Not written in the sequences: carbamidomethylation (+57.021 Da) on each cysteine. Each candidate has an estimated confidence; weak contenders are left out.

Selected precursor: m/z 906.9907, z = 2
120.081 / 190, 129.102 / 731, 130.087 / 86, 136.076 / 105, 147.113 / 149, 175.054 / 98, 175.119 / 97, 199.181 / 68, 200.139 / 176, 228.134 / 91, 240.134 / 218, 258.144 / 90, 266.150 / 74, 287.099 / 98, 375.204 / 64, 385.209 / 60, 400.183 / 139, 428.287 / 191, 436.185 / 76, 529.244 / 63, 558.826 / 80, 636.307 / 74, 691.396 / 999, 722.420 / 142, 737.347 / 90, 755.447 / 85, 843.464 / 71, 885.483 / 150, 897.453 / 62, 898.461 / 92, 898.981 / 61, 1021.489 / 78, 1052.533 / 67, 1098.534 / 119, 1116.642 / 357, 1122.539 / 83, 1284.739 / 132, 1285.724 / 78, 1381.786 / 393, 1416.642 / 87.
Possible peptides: {"[Carbamyl]-MEKPPAPPSLPAGPPGVK": "90%"}
Mods: carbamylation on the N-terminus
Chemical formula: C82H133N21O23S
Calculated mass: 1811.9604 Da
Precursor error: +3.6 ppm
Share of listed intensity explained: 60%
Bond coverage: 7 of 17
Peaks accounted for: 147.113 -> y1; 722.420 -> y8; 1116.642 -> y12; 558.826 -> y12(2+); 1284.739 -> y14; 1381.786 -> y15; 691.396 -> y15(2+); 755.447 -> y16(2+); 175.054 -> b1; 529.244 -> b4; 129.102 -> y1-H2O; 130.087 -> y1-NH3; 240.134 -> internal EK-H2O; 258.144 -> internal EK; 266.150 -> internal PPA

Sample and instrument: The sample derives from Homo sapiens. Conditions of this sample: material: cell line; strain: SNU119. Peptides were produced with trypsin as the protease. How were the ions fragmented? By HCD.